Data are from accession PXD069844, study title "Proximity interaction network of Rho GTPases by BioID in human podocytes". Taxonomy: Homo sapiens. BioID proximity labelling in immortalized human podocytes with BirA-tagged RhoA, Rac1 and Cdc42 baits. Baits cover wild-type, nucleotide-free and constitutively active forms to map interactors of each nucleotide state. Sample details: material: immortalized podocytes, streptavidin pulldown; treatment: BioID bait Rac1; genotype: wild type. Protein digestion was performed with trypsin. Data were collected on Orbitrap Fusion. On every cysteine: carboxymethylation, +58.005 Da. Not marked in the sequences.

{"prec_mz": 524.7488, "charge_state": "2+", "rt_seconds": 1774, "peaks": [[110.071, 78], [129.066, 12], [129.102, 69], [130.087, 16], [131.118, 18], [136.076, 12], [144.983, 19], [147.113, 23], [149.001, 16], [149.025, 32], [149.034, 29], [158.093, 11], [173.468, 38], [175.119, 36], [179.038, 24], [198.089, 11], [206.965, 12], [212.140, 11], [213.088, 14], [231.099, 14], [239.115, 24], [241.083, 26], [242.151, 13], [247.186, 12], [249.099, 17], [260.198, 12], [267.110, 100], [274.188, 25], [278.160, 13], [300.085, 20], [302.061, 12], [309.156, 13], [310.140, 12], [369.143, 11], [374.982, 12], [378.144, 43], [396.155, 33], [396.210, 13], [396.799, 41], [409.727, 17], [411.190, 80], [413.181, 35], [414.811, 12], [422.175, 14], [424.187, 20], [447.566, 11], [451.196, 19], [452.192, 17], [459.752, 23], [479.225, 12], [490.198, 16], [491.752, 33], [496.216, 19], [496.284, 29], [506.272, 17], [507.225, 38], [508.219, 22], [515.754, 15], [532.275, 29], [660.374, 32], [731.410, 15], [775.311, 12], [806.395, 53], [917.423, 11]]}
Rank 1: (fo)-SDSAKEEVR
Assignment confidence: outside chance, 20%
Next best: S(fo)DSAKEEVR (outside chance, 15%)
Observed mass: 1047.483 Da
Explained peaks under the best match: 175.119 is y1, 660.374 is y5, 532.275 is y4, 274.188 is y2, 300.085 is b3-18, 409.727 is y7^2, 515.754 is precursor-18^2, 731.410 is y6, 775.311 is b7, 158.093 is y1-17